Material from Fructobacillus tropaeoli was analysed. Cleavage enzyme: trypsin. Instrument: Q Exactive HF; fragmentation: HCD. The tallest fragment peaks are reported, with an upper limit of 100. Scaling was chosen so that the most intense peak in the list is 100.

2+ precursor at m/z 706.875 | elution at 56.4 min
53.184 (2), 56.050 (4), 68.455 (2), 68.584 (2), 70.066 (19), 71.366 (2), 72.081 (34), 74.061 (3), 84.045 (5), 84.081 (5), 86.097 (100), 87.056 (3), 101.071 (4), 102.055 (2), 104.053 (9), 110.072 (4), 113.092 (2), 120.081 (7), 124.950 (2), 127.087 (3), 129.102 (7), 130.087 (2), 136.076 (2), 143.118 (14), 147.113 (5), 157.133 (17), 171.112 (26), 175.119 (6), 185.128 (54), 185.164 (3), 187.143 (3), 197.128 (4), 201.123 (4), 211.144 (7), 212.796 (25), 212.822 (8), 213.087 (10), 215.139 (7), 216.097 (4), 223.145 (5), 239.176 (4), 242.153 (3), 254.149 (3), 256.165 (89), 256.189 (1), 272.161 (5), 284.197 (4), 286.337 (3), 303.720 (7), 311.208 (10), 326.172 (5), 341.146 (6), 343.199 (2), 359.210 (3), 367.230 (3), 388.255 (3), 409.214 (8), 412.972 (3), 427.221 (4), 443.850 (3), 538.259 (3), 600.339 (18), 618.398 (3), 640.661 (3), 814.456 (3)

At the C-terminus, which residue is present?
Lysine, symbol K.

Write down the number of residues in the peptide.
The peptide has 13 residues.

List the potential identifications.
1) IAAMPDLTPDQIK, 98%

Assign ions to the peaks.
y1 (147.113); y3 (388.255); y5 (600.339); b2 (185.128); b3 (256.165); y1-18 (129.102); y1-17 (130.087); a2 (157.133); internal LT-28 (187.143); internal LT-18 (197.128); internal PD (213.087); internal LT (215.139); internal PDL (326.172); internal PDQ (341.146); internal PDLT (427.221); immonium P (70.066); immonium T (74.061); immonium Q-17 (84.045); immonium K-17 (84.081); immonium L/I (86.097); immonium Q (101.071); immonium M (104.053)

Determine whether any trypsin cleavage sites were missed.
The peptide contains none.

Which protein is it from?
Exopolysaccharide export protein/domain GumC/Wzc1 (GumC) (R53137_KAKDMLNK_00104, A0ABN9YNG7), residues 4052 to 4064.